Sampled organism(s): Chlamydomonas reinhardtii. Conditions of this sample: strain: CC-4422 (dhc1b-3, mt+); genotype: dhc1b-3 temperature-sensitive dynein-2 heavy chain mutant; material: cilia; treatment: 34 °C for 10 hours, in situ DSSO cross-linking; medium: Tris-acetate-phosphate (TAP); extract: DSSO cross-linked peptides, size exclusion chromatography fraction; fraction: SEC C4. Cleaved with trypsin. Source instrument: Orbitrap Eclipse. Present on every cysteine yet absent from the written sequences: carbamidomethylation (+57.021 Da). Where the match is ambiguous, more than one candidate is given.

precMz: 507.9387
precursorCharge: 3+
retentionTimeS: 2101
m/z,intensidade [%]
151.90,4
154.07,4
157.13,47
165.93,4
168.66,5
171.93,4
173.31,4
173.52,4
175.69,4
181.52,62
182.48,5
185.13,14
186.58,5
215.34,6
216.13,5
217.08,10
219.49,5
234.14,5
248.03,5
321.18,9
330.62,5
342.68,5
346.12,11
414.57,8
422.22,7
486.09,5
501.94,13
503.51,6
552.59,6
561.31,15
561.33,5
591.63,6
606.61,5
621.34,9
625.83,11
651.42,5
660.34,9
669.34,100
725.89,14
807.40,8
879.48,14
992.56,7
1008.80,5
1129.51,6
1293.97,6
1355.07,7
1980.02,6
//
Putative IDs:
  ALSEELSKELTSSK	0.99
Molecular formula: C64H112N16O26
Theoretical neutral mass: 1520.7934 Da
Explained intensity: 57%
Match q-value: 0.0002
Source protein: Uncharacterized protein (CHLRE_12g483800v5, A0A2K3D1M4)
Position in protein: 850-863
Protein's organism: Chlamydomonas reinhardtii
Precursor neutral mass: 1520.794 Da
Fragment annotation:
234.14 → y2
321.18 → y3
422.22 → y4
879.48 → y8
992.56 → y9
561.31 → y10^2+
625.83 → y11^2+
669.34 → y12^2+
725.89 → y13^2+
185.13 → b2
216.13 → y2-18
660.34 → y12-18^2+
157.13 → a2
501.94 → precursor-18^3+
217.08 → internal-SE
346.12 → internal-SEE